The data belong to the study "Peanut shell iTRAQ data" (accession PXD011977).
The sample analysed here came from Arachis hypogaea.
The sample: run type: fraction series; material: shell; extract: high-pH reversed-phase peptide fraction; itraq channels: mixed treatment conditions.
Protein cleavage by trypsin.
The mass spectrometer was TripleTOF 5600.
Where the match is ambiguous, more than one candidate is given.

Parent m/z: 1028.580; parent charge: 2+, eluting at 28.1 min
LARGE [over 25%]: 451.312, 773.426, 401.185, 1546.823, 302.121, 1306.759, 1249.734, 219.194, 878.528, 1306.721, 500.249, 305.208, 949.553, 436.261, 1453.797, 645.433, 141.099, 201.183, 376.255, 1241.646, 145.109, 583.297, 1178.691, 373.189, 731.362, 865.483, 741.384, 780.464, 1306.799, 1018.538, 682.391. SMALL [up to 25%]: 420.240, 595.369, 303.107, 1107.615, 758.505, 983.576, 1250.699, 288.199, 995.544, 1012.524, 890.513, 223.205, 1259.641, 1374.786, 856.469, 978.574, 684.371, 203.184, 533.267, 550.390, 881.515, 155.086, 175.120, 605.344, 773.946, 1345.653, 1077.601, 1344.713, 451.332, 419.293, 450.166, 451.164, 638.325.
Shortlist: {"[iTRAQ8plex]-ATGALFLEAPVSGSK[iTRAQ8plex]": 0.99}
Mods: an iTRAQ 8-plex tag on the N-terminus and an iTRAQ 8-plex tag on K15 | Elemental formula: C79[13C]14H154N22[15N]2O27 | Calculated monoisotopic mass: 2055.1826 Da | Cleavages seen: 9 of 14 | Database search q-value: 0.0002 | Protein match: Glyoxylate/succinic semialdehyde reductase (Ahy_A08g038966, A0A445BUV7) | Organism: Arachis hypogaea
Matched peaks: 305.208 = tag ion | 376.255 = b1 | 451.312 = y1 | 595.369 = y3 | 605.344 = b4 | 682.391 = y4 | 865.483 = b6 | 878.528 = y6 | 949.553 = y7 | 978.574 = b7 | 1107.615 = b8 | 1178.691 = b9 | 1374.786 = b11